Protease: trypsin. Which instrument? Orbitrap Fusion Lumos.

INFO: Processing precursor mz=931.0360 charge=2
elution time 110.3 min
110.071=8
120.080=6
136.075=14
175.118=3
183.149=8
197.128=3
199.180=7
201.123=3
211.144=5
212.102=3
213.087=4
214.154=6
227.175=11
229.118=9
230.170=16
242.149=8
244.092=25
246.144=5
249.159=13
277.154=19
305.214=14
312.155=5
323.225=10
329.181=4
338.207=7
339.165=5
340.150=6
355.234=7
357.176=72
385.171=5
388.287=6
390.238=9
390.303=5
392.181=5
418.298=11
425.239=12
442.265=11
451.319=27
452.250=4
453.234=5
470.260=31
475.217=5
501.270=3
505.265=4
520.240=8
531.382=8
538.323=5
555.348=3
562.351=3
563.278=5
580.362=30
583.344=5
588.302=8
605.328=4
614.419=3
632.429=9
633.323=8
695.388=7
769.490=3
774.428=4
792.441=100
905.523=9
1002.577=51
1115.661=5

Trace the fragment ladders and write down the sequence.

The precursor ion at m/z 931.0360 carries charge 2+, so its neutral mass is 1860.057 Da.

The y series is read from the C-terminus and starts from water plus a proton (19.018):
y1 451.319: +432.301 = K(+304.21)
y2 580.362: +129.043 = E
y3 695.388: +115.026 = D
y4 792.441: +97.053 = P
y5 905.523: +113.082 = L/I
y6 1002.577: +97.054 = P
y7 1115.661: +113.084 = L/I
The whole peptide (MH+) lies 745.40 above the last y ion, matching residues left unassigned

Reading from the N-terminal end, the b series starts at a proton (1.007):
b2 229.118: +228.111 = a gap that may be D + L/I, or E + V, or M + P (this step gives no order)
b3 357.176: +128.058 = Q
b4 470.260: +113.084 = L/I
b5 583.344: +113.084 = L/I

Between the cleavages of b 583.344 and y 1115.661, by the precursor mass: 163.07 = Y

What the steps support is [228.111 Da]QLLYLPLPDEK(+304.21); they leave the rest open. L stands for leucine or isoleucine, which have the same mass.

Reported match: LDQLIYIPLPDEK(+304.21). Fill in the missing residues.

228.111: LD, 228.111 by calculation
Whole peptide: calculated 1860.057 Da, measured 1860.057.

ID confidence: 99%
Peaks accounted for:
y4	792.44
b3	357.18
y6	1002.58
b4	470.26
y2	580.36
y1	451.32
internal DQ	244.09
internal IY	277.15
immonium Y	136.08
tag ion	305.21
internal IY-CO	249.16
internal LI	227.18
a4	442.27
y5	905.52
internal LIY	390.24
b2	229.12
internal QL	242.15
internal IP-CO	183.15
y3	695.39
internal LI-CO	199.18
internal QLI	355.23
b3-NH3	340.15
internal QL-CO	214.15
internal IP	211.14
b3-H2O	339.17
y7	1115.66
b5	583.34
b4-NH3	453.23
y4-H2O	774.43
a3	329.18
internal PD	213.09
b4-H2O	452.25
a2	201.12
a5	555.35
y2-H2O	562.35